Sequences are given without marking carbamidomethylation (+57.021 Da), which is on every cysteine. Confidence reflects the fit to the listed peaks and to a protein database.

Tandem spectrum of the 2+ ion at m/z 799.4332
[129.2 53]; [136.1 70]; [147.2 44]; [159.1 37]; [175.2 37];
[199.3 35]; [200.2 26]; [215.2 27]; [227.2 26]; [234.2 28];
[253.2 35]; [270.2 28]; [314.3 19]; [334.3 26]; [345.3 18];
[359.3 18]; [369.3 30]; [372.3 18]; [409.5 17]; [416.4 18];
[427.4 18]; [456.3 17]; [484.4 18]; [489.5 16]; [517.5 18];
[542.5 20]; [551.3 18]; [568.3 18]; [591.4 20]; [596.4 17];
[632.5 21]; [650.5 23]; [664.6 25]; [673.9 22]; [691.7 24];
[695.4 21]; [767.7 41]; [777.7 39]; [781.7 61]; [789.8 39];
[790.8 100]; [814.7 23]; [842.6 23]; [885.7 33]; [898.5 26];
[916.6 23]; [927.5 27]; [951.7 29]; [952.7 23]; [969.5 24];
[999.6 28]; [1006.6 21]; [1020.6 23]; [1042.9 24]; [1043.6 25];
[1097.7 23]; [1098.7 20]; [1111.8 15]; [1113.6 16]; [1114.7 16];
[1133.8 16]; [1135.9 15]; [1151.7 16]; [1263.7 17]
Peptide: LRPSDLLGVYSYSK
Match confidence: probable
Mods: none | Monoisotopic mass: 1596.8512 Da | Mass error: +0.4 ppm | Explained intensity: 32% | Backbone bonds with an ion: 6 of 13 | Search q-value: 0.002 | Observed mass: 1596.852 Da | Order taken from the database: L1-R2, P3-L6, L7-V9, S11-Y12
Fragment annotation:
[129.2 53] <y1-H2O>; [136.1 70] <immonium Y>; [147.2 44] <y1>; [159.1 37] <?>; [175.2 37] <?>;
[199.3 35] <?>; [200.2 26] <?>; [215.2 27] <?>; [227.2 26] <?>; [234.2 28] <y2>;
[253.2 35] <b2-NH3>; [270.2 28] <b2>; [314.3 19] <?>; [334.3 26] <?>; [345.3 18] <?>;
[359.3 18] <?>; [369.3 30] <?>; [372.3 18] <?>; [409.5 17] <?>; [416.4 18] <?>;
[427.4 18] <?>; [456.3 17] <?>; [484.4 18] <y4>; [489.5 16] <?>; [517.5 18] <?>;
[542.5 20] <?>; [551.3 18] <b5-H2O>; [568.3 18] <?>; [591.4 20] <?>; [596.4 17] <?>;
[632.5 21] <?>; [650.5 23] <?>; [664.6 25] <?>; [673.9 22] <?>; [691.7 24] <?>;
[695.4 21] <?>; [767.7 41] <?>; [777.7 39] <b7-H2O>; [781.7 61] <?>; [789.8 39] <?>;
[790.8 100] <prec-H2O++>; [814.7 23] <?>; [842.6 23] <?>; [885.7 33] <?>; [898.5 26] <y8-H2O>;
[916.6 23] <y8>; [927.5 27] <?>; [951.7 29] <b9>; [952.7 23] <?>; [969.5 24] <?>;
[999.6 28] <?>; [1006.6 21] <?>; [1020.6 23] <?>; [1042.9 24] <?>; [1043.6 25] <?>;
[1097.7 23] <b10-NH3>; [1098.7 20] <b10-NH3 iso1>; [1111.8 15] <?>; [1113.6 16] <?>; [1114.7 16] <?>;
[1133.8 16] <?>; [1135.9 15] <?>; [1151.7 16] <?>; [1263.7 17] <?>

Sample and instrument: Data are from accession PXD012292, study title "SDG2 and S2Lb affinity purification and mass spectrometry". The sample material stems from Arabidopsis thaliana. Affinity purification-mass spectrometry was used to identify proteins interacting with the Arabidopsis histone H3K4 methyltransferase SDG2 and the COMPASS-like subunit S2Lb. Immunoprecipitates from myc-SDG2 and S2Lb-GFP expressing seedlings were compared with wild-type seedling controls across biological replicates. Sample details: material: seedlings; time: 10 days old. Protease used: trypsin. Run on Orbitrap Fusion. Expect fragment mass errors of up to 0.5 m/z.